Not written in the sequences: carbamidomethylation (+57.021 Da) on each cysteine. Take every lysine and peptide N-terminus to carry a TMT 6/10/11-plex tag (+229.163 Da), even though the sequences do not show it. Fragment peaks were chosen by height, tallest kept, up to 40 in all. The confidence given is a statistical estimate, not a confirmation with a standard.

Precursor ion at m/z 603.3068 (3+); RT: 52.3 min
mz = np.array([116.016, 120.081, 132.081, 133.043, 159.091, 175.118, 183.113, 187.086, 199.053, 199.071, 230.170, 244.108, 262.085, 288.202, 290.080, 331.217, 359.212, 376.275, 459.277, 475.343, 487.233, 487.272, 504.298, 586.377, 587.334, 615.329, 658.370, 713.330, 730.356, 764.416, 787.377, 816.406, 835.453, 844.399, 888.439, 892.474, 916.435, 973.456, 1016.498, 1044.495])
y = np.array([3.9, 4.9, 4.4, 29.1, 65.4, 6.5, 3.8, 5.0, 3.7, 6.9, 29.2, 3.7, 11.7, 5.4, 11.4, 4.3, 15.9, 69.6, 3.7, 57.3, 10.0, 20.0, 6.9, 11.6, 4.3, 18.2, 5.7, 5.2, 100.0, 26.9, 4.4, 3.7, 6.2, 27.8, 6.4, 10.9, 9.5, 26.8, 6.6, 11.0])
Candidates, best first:
#1 EQQDWGACEVK (0.99)
Elemental formula: C72[13C]8H124N18[15N]2O25S; Calculated monoisotopic mass: 1806.8976 Da; Error: +0.5 ppm; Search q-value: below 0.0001; Precursor neutral mass: 1806.899 Da
Peaks accounted for:
133.043: C(cam) immonium
159.091: W immonium
230.170: cleaved tag
244.108: int. WG
262.085: int. CE-CO
290.080: int. CE
331.217: a1
359.212: b1
376.275: y1
459.277: a2
475.343: y2
487.272: b2
586.377: y3-H2O
587.334: a3
615.329: b3
713.330: b4-NH3
730.356: b4
764.416: y4
835.453: y5
888.439: a5
892.474: y6
916.435: b5
973.456: b6
1016.498: a7
1044.495: b7

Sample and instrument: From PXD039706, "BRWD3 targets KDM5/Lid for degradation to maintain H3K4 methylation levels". The biological source of the sample is Drosophila melanogaster. Conditions of this sample: material: embryos; time: 18-24 h after egg laying; extract: anti-HA immunoprecipitation; mixed conditions: BRWD3-HA IP and Oregon-R control IP, 3 replicates each. Proteins were proteolysed with trypsin. Measured on Orbitrap Fusion (HCD).